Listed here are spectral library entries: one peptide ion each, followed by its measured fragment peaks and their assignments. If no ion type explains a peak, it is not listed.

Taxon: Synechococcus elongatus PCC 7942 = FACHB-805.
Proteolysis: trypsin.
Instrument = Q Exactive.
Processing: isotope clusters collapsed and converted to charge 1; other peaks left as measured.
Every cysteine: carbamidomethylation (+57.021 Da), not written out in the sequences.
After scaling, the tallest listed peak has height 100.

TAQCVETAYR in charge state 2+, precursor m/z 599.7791
136.075 : 14 "imm(Y)"
145.097 : 100 "a2"
158.092 : 12 "y1-NH3"
173.092 : 56 "b2"
175.119 : 52 "y1"
200.103 : 12 "int. AQ"
289.097 : 10 "int. QC"
301.150 : 19 "b3"
321.155 : 11 "y2-NH3"
338.182 : 11 "y2"
409.219 : 18 "y3"
461.182 : 7 "b4"
510.265 : 58 "y4"
639.309 : 75 "y5"
738.378 : 62 "y6"
898.409 : 99 "y7"
1009.448 : 14 "y8-NH3"
1026.466 : 29 "y8"
Posterior probability: 0.99